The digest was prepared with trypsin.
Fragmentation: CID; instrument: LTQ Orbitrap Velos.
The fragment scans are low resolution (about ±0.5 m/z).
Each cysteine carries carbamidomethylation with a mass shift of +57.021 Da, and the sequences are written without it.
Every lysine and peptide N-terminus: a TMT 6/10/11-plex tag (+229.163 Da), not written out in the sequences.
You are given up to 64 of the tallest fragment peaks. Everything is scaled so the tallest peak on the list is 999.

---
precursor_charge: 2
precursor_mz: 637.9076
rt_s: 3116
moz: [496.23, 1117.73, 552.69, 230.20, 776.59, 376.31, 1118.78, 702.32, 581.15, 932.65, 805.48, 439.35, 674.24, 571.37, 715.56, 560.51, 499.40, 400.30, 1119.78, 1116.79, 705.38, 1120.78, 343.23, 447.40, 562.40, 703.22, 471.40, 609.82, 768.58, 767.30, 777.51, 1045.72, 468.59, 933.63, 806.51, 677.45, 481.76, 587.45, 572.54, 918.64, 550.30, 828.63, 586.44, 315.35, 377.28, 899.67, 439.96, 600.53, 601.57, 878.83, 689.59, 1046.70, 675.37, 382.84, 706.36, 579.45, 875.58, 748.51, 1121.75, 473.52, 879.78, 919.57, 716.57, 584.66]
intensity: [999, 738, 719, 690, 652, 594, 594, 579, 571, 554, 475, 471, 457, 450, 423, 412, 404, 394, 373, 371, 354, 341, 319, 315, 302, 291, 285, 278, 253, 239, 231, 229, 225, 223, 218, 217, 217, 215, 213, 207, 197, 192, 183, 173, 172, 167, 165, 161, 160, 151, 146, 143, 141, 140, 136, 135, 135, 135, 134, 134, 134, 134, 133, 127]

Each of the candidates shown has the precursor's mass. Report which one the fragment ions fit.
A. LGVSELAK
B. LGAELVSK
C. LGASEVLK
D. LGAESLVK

Answer: A

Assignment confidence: confident, 99%
Labelled peaks: a1+ 315.35; b1+ 343.23; y1+ 376.31; y1+ isotope 377.28; b2+ 400.30; y2+ 447.40; a3+ 471.40; b3+ 499.40; y3+ 560.51; b4+ 586.44; y4+ 689.59; b5+ 715.56; b5+ isotope 716.57; y5+ 776.59; y5+ isotope 777.51; b6+ 828.63; y6+ 875.58; b7+ 899.67; y7+ 932.65; y7+ isotope 933.63